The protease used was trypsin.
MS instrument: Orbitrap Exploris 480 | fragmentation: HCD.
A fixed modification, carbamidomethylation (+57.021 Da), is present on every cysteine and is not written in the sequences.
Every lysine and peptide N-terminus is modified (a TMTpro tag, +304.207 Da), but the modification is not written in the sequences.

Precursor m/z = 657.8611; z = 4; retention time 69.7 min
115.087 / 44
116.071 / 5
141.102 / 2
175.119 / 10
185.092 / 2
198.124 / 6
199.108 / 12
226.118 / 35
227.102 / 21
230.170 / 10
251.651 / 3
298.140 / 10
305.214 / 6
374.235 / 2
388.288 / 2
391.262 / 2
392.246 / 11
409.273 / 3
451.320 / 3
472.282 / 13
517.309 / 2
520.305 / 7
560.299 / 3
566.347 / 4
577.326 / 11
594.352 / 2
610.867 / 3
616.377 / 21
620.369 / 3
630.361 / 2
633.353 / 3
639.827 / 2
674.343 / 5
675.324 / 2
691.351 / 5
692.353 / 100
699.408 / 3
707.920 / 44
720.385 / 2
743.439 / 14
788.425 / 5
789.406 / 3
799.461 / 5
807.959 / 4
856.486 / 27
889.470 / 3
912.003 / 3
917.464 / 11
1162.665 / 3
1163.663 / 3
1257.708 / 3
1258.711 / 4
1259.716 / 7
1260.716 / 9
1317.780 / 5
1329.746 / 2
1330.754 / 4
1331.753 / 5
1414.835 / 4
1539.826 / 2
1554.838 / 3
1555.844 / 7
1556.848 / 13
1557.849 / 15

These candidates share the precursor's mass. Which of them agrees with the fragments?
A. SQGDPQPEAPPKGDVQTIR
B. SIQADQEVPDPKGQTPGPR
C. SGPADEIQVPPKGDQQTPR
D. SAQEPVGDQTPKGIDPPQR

A
How many b and y ions does each candidate match? 18 for A, 2 for B, 3 for C and 3 for D.

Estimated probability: 99%
Interpreted peaks: y1 at 175.119; internal-PQ-CO at 198.124; internal-PE-CO at 199.108; internal-PQ at 226.118; internal-PE at 227.102; internal-PEA at 298.140; tag ion at 305.214; b1 at 392.246; y10(3+) at 472.282; y4 at 517.309; b2 at 520.305; b3-NH3 at 560.299; b3 at 577.326; y8(2+) at 610.867; y5 at 616.377; b4-H2O at 674.343; b4-NH3 at 675.324; b4 at 692.353; y10-NH3(2+) at 699.408; y10(2+) at 707.920; y11(2+) at 743.439; y7 at 788.425; b5 at 789.406; internal-PPKGD at 799.461; y12(2+) at 807.959; y13(2+) at 856.486; a6 at 889.470; b12-H2O(2+) at 912.003; b6 at 917.464; y9 at 1317.780; y10 at 1414.835